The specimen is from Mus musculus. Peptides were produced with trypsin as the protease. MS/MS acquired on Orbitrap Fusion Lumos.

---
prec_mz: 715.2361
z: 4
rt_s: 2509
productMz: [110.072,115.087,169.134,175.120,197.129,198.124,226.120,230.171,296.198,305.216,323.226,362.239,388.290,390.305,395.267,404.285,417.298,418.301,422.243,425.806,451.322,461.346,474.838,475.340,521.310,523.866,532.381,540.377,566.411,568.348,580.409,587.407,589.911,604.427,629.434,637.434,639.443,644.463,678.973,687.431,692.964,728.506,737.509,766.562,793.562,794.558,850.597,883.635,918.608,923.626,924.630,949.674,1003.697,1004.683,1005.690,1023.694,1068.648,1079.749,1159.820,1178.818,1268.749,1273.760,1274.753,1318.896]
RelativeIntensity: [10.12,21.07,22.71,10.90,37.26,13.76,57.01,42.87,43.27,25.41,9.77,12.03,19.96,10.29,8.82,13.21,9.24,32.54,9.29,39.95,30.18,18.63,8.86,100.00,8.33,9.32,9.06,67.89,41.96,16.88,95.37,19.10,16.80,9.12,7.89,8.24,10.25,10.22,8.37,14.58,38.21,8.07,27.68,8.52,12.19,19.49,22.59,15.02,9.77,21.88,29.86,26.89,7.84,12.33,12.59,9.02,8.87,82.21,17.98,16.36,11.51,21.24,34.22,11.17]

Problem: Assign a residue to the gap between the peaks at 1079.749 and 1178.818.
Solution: The separation is 99.069, consistent with valine (V) at residue mass 99.068.

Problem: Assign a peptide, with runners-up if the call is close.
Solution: [TMTpro]-IK[TMTpro]VPIPQPVVVPVK[TMTpro]K[TMTpro]
Match confidence: 99%

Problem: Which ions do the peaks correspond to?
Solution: b3²⁺ 475.340; b5²⁺ 580.409; y4 1079.749; y4²⁺ 540.377; internal PQ 226.120; internal PVV 296.198; b2²⁺ 425.806; b7²⁺ 692.964; internal VP 197.129; b1 418.301; y1 451.322; y8²⁺ 737.509; b3 949.674; tag ion 305.216; internal VP-CO 169.134; b2 850.597; b5 1159.820; y5²⁺ 589.911; y5 1178.818; y2 883.635; internal PQ-CO 198.124; a1 390.305; y6²⁺ 639.443; b4²⁺ 523.866; internal PQPV 422.243; b2-NH3²⁺ 417.298; internal K[TMTpro]V 532.381; internal PVVV 395.267; internal PQPVV 521.310; internal VPVK[TMTpro] 728.506; internal K[TMTpro]VP 629.434

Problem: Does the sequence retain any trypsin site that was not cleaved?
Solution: After K2 and K14; 2 in total.